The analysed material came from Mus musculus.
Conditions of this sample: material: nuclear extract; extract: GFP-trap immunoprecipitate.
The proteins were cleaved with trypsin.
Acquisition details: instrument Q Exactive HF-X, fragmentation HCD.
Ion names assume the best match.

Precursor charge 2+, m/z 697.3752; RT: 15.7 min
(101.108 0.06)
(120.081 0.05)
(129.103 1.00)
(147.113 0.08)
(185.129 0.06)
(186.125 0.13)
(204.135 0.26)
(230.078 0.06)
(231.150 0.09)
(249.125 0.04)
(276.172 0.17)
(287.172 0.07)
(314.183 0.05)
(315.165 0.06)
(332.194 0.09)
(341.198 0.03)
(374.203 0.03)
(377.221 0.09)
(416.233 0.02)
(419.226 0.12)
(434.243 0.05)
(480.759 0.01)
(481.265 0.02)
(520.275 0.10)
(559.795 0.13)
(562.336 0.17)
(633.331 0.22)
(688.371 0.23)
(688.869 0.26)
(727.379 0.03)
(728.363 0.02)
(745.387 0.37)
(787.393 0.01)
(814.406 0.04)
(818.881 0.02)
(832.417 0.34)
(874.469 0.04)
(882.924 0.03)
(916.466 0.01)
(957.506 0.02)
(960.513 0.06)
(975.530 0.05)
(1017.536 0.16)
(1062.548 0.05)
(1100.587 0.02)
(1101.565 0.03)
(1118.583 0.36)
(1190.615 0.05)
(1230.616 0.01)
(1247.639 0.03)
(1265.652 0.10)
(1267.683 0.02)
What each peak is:
mz,ion
147.113,y1
204.135,y2
332.194,y3
419.226,y4
520.275,y5
745.387,y7
832.417,y8
960.513,y9
480.759,y9^2
1017.536,y10
1118.583,y11
559.795,y11^2
1265.652,y12
633.331,y12^2
276.172,b2
377.221,b3
434.243,b4
562.336,b5
975.530,b9
1190.615,b11
1247.639,b12
129.103,y1-18
186.125,y2-18
314.183,y3-18
315.165,y3-17
727.379,y7-18
728.363,y7-17
814.406,y8-18
1101.565,y11-17
416.233,b4-18
1230.616,b12-17
101.108,a1
688.371,prec-18^2
688.869,prec-17^2
249.125,int. FT
287.172,int. TGK
374.203,int. TGKS
120.081,imm(F)
481.265,y9^2 13C
Rank 1: KFTGKSPQTSQGK (0.99)
Formula: C60H100N18O20
Mass error: -0.2 ppm
Explained intensity: 92%
Observed mass: 1392.736 Da
Stretches of unproven order: P7-Q8